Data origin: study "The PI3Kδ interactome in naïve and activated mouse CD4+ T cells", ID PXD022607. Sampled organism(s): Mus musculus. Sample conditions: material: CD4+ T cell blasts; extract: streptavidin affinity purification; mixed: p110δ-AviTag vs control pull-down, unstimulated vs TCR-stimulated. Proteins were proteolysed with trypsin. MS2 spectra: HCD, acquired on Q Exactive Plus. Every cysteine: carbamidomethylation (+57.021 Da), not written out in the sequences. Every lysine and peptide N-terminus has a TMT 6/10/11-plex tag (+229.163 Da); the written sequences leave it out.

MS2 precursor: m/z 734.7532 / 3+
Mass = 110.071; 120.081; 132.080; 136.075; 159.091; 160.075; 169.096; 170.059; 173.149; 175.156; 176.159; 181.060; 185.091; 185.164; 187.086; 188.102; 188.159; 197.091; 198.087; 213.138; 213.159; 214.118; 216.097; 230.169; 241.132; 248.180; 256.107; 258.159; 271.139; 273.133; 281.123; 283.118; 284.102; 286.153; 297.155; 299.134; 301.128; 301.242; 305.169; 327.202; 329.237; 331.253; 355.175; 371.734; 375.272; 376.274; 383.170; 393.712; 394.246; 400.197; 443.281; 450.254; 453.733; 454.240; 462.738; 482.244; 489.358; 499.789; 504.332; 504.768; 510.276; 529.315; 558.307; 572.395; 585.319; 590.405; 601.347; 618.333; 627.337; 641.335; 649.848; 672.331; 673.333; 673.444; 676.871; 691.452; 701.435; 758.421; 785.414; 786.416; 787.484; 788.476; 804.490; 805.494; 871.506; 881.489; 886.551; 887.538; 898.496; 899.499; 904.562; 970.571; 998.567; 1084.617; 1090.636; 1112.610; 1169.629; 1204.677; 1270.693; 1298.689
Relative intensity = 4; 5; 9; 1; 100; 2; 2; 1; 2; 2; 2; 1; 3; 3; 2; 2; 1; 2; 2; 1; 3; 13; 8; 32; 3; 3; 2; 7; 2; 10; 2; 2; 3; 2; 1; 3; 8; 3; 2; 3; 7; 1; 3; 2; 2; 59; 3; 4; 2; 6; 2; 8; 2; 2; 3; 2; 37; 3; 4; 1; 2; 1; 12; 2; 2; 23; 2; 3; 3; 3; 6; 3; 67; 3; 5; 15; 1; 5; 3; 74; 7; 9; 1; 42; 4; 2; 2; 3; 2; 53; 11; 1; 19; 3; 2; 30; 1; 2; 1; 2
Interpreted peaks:
y1 +K: 376.274
y2 +L: 489.358
y3 +T: 590.405
y4 +T: 691.452
y5 +N: 805.494
y6 +V: 904.562
y7 +W: 1090.636
y8 +N: 1204.677
b1 +V: 329.237
b2 +N: 443.281
b3 +D: 558.307
b4 +D: 673.333
b5 +I: 786.416
b6 +I: 899.499
b7 +V: 998.567
b8 +N: 1112.610
b9 +W: 1298.689
y3-H2O: 572.395
y4-H2O: 673.444
y5-H2O: 787.484
y5-H2O++: 394.246
y6-H2O: 886.551
y6-NH3: 887.538
b6-H2O: 881.489
a1: 301.242
a5: 758.421
a6: 871.506
a7: 970.571
a8: 1084.617
a9: 1270.693
internal-IV-CO: 185.164
internal-NT-CO: 188.102
internal-NT-H2O: 198.087
internal-IV: 213.159
internal-VN: 214.118
internal-NT: 216.097
internal-WV-CO: 258.159
internal-NW-CO: 273.133
internal-WV: 286.153
internal-NW: 301.128
internal-IVN: 327.202
internal-VNW: 400.197
immonium W: 159.091
intact tag: 230.169
Assignment: VNDDIIVNWVNTTLK - very high, 99%
Chemical formula: C94[13C]8H166N22[15N]2O29
Bonds covered: 14 of 14